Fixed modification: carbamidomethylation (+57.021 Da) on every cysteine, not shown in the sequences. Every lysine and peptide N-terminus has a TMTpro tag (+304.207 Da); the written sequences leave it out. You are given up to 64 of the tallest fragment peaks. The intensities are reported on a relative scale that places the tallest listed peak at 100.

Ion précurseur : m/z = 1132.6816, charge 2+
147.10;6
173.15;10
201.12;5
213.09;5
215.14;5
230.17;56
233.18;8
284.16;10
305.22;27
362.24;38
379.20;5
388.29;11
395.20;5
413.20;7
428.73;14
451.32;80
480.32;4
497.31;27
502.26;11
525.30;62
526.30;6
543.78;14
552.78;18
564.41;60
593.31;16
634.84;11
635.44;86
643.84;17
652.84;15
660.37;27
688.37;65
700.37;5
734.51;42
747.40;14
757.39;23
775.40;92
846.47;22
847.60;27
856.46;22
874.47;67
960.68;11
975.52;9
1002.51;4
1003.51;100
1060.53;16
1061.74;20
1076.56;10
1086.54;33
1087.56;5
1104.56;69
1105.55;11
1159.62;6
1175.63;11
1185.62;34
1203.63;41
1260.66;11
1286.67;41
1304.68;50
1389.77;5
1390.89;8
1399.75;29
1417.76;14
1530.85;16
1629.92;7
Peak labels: 451.32 -> y1 | 564.41 -> y2 | 635.44 -> y3 | 734.51 -> y4 | 847.60 -> y5 | 960.68 -> y6 | 1390.89 -> y10 | 362.24 -> b1 | 525.30 -> b2 | 688.37 -> b3 | 775.40 -> b4 | 874.47 -> b5 | 1003.51 -> b6 | 1104.56 -> b7 | 1203.63 -> b8 | 1304.68 -> b9 | 1417.76 -> b10 | 1530.85 -> b11 | 1629.92 -> b12 | 757.39 -> b4-18 | 856.46 -> b5-18 | 1086.54 -> b7-18 | 1185.62 -> b8-18 | 1286.67 -> b9-18 | 1399.75 -> b10-18 | 497.31 -> a2 | 660.37 -> a3 | 747.40 -> a4 | 846.47 -> a5 | 975.52 -> a6 | 1076.56 -> a7 | 1175.63 -> a8 | 1389.77 -> a10 | 201.12 -> internal TV | 215.14 -> internal TL | 305.22 -> cleaved tag
Interpretation: GYYSVETVTLLVALK (confidence 99%)
Modified residues: only the fixed ones
Molecular formula: C94[13C]14H176N18[15N]4O29
Precursor error: +7.1 ppm
Share of listed intensity explained: 80%
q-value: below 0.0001
Order not fixed by the main ion series: none

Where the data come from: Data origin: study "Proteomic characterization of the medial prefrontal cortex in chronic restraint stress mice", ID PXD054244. Organism(s): Mus musculus. Recorded for this sample: material: medial prefrontal cortex. Cleavage enzyme: trypsin. For these measurements the instrument was Orbitrap Fusion Lumos.